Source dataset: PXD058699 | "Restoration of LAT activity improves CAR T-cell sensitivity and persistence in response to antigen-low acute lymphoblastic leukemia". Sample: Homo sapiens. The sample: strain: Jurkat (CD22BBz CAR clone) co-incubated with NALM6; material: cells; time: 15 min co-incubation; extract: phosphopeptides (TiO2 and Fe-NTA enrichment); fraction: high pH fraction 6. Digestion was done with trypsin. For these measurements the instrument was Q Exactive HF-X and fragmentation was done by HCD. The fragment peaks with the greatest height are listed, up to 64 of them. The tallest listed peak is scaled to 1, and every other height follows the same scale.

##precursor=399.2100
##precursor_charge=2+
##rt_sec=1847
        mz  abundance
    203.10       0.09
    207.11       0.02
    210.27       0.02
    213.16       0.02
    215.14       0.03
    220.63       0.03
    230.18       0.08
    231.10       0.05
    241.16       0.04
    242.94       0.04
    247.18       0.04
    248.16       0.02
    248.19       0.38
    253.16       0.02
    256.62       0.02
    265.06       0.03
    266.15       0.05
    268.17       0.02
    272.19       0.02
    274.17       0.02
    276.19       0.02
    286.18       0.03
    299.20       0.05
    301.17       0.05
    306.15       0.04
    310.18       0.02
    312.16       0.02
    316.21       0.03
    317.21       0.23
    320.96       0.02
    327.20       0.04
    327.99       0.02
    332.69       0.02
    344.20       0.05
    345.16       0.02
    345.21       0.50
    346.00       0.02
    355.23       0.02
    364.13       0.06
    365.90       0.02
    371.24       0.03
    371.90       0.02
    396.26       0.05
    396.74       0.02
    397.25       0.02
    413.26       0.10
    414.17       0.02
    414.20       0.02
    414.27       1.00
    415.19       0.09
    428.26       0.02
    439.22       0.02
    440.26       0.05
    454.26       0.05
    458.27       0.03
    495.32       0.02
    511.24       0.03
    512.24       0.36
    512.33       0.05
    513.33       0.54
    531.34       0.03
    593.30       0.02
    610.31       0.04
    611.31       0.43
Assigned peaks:
248.19 → y2
415.19 → y3
512.24 → y4
256.62 → y4++
215.14 → b2
286.18 → b3
230.18 → y2-H2O
317.21 → y3-H3PO4
414.27 → y4-H3PO4
268.17 → b3-H2O
265.06 → internal PS[Phospho]
Assignment: TLAPS[Phospho]PK[Label:2H(4)] (0.95)
Modifications: phosphorylation on S5 and a SILAC label on K7
Chemical formula: C32H53[2H]4N8O13P
Error: +2.6 ppm
Cleavages seen: 4 of 6
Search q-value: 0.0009